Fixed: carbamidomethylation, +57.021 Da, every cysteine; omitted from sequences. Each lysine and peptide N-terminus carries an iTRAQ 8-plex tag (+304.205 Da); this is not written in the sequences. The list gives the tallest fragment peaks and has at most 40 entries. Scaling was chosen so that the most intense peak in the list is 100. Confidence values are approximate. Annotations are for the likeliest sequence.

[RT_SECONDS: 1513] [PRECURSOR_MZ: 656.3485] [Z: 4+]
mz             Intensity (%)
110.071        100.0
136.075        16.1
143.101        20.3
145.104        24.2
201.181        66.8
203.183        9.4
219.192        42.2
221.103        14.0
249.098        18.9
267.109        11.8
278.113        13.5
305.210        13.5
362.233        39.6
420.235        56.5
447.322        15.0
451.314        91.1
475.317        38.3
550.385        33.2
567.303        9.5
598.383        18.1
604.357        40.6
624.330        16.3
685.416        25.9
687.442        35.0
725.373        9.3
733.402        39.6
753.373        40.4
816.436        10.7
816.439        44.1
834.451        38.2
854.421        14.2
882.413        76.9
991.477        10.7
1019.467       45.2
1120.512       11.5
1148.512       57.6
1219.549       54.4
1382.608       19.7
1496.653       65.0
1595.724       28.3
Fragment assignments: y1+ (451.31), y2+ (550.39), y3+ (687.44), b1+ (420.24), b2+ (567.30), b3+ (624.33), b4+ (753.37), b5+ (882.41), b6+ (1019.47), b7+ (1148.51), b8+ (1219.55), b9+ (1382.61), b10+ (1496.65), b11+ (1595.72), a4+ (725.37), a5+ (854.42), a6+ (991.48), a7+ (1120.51), EH-H2O internal (249.10), EH internal (267.11), YN internal (278.11), imm(H) (110.07), imm(Y) (136.08), intact tag (305.21)
Candidates:
1. DFGEEHEAYNVVLQHVK | 99%
PTMs: only the fixed ones
Precursor error: -1.9 ppm
Explained intensity: 64%
Cleavages seen: 14 of 16
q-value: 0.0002
Residues the ladder does not order: V12-Q14

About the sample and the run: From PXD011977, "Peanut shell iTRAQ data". Material from Arachis hypogaea was analysed. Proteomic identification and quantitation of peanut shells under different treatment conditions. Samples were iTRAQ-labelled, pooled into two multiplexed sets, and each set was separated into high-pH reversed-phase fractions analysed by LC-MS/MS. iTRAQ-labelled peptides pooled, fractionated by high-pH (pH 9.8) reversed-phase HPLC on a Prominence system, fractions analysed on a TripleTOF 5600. Conditions of this sample: run type: fraction series; material: shell; extract: high-pH reversed-phase peptide fraction; itraq channels: mixed treatment conditions. Proteins were proteolysed with trypsin. The spectra were recorded on TripleTOF 5600.